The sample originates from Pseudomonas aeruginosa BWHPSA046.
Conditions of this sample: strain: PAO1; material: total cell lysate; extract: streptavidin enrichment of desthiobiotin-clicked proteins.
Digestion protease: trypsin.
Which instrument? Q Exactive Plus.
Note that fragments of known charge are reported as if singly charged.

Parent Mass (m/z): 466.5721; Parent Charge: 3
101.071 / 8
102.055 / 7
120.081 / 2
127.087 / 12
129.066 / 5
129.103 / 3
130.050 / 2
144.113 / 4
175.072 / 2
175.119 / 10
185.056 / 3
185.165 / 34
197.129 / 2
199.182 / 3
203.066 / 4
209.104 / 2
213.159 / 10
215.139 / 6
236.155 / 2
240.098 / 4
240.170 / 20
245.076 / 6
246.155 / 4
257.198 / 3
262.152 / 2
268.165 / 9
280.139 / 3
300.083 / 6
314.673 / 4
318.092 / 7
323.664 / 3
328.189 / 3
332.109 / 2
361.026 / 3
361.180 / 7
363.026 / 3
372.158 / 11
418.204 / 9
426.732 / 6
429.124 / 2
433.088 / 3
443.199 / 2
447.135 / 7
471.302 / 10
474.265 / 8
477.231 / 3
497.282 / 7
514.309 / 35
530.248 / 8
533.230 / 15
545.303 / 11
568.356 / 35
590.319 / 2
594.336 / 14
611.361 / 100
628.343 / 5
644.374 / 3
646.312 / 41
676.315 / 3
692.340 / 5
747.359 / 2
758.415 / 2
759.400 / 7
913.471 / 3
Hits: {"LVDSDEQPPK(carb)AR": "90%"}
PTMs: carbamylation on K10; Calculated mass: 1396.6947 Da; Explained intensity: 46%; Backbone bonds with an ion: 7 of 11; Neutral mass: 1396.694 Da; Order taken from the database: L1-V2, S4-D5, E6-Q7, P9-K10
Peak identities: y1 175.12 | y2 246.16 | y4 514.31 | y5 611.36 | b2 213.16 | b3 328.19 | b5 530.25 | y4-17 497.28 | y5-17 594.34 | a2 185.17 | internal DSD-18 300.08 | internal DSD 318.09 | internal SDE 332.11 | internal DSDE 447.14 | immonium Q 101.07 | immonium E 102.06